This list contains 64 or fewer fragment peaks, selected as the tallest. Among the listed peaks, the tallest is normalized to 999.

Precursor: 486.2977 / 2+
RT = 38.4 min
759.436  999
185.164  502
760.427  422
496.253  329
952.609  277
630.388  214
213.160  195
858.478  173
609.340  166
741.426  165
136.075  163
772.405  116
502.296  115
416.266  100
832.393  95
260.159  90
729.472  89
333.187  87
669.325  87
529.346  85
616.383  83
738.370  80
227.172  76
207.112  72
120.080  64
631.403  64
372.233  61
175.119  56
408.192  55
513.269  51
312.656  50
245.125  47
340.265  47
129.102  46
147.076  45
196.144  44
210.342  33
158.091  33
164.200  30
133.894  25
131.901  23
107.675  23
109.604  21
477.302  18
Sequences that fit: {"LVETLLQR": "almost certain, 99%"}
Mods: none; Calculated mass: 970.5811 Da; Error: -0.3 ppm; Share of listed intensity explained: 42%; Bond coverage: 5 of 7; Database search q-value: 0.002; Source protein: Integrin-linked kinase (Ilk, Q9NHC7)
Ions assigned: 175.119 y1, 416.266 y3, 529.346 y4, 630.388 y5, 759.436 y6, 213.160 b2, 158.091 y1-NH3, 741.426 y6-H2O, 185.164 a2

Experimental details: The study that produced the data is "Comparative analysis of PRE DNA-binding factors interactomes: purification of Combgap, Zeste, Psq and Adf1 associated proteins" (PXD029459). Sample from Drosophila melanogaster. Protein cleavage by trypsin. Spectrometer: Orbitrap Fusion Lumos.